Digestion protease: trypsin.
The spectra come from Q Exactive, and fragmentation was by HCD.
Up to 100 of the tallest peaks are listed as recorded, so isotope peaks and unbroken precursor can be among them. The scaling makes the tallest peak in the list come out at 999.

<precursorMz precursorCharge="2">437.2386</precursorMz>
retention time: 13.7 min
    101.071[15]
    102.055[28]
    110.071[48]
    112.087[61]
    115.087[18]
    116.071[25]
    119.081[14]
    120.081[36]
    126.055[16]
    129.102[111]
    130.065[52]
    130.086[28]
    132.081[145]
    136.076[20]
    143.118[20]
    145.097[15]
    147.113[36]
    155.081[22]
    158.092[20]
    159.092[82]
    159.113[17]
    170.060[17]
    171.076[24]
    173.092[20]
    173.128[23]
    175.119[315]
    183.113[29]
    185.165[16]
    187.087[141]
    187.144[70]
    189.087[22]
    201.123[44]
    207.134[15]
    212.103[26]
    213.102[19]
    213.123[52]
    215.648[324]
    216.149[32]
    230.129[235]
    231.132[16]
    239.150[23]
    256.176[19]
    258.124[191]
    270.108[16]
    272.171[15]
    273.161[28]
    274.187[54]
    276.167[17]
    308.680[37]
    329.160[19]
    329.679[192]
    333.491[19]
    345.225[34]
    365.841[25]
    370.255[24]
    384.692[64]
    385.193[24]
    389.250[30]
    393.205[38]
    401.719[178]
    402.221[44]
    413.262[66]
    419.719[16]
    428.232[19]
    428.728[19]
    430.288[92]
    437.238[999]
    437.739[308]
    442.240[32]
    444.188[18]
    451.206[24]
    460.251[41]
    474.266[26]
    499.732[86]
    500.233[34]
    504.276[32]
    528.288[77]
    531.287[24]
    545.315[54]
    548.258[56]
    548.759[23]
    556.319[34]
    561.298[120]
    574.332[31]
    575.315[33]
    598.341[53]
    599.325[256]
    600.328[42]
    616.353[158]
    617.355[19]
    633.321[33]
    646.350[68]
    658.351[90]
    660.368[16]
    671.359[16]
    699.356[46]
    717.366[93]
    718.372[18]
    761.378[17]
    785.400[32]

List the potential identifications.
AWADVRR
Assignment confidence: 0.99

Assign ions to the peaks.
y1 175.119
y3 430.288
y4 545.315
y4²⁺ 273.161
y5 616.353
y5²⁺ 308.680
y6²⁺ 401.719
b2 258.124
b3 329.160
b4 444.188
b6 699.356
y1-NH3 158.092
y3-NH3 413.262
y4-NH3 528.288
y5-H2O 598.341
y5-NH3 599.325
y6-NH3 785.400
y6-NH3²⁺ 393.205
a2 230.129
a6 671.359
parent-H2O²⁺ 428.232
parent-NH3²⁺ 428.728
parent²⁺ 437.238
internal ADVR 442.240
imm R-NH3 112.087
imm W 159.092
a2 iso1 231.132
y6²⁺ iso1 402.221
parent²⁺ iso1 437.739
y5-NH3 iso1 600.328
y5 iso1 617.355

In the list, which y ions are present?
y1, y3, y4, y5 and y6.